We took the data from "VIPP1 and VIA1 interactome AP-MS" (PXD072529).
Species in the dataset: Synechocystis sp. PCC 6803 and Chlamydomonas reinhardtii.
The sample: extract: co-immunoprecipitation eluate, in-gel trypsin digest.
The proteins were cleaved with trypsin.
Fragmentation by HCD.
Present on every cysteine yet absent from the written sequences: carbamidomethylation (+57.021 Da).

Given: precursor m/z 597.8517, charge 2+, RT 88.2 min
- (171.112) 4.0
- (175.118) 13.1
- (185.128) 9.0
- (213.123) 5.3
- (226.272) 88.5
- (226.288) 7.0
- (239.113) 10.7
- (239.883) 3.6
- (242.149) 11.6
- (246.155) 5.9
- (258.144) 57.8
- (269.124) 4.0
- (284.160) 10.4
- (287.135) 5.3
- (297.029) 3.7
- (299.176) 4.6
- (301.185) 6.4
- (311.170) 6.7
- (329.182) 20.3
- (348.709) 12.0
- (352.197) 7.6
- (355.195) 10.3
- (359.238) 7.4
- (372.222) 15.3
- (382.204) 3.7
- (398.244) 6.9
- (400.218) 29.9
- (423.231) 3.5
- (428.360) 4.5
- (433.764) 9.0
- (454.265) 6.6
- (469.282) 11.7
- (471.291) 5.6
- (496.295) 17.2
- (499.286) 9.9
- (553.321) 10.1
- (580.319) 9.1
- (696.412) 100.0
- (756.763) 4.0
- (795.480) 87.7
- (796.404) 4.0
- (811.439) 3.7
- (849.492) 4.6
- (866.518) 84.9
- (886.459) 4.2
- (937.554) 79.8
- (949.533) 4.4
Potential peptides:
1. SGLAAVVTHLAR: 99%
Monoisotopic mass: 1193.6881 Da; Backbone bonds with an ion: 8 of 11; From protein: tRNA-binding domain-containing protein (CHLRE_03g145967v5, A0A2K3DVD7); Measured neutral mass: 1193.689 Da; Residues the ladder does not order: S1-L3, V7-T8
Fragment assignments: 175.12 (y1+ +R), 246.16 (y2+ +A), 359.24 (y3+ +L), 496.30 (y4+ +H), 696.41 (y6+ +VT), 348.71 (y6++), 795.48 (y7+ +V), 398.24 (y7++), 866.52 (y8+ +A), 433.76 (y8++), 937.55 (y9+ +A), 469.28 (y9++), 258.14 (b3+ +SGL), 329.18 (b4+ +A), 400.22 (b5+ +A), 499.29 (b6+ +V), 580.32 (y5-NH3+), 849.49 (y8-NH3+), 311.17 (b4-H2O+), 382.20 (b5-H2O+), 301.19 (a4+), 372.22 (a5+), 471.29 (a6+), 171.11 (int. GL), 185.13 (int. LA), 239.11 (int. TH), 242.15 (int. GLA), 352.20 (int. THL), 423.23 (int. THLA)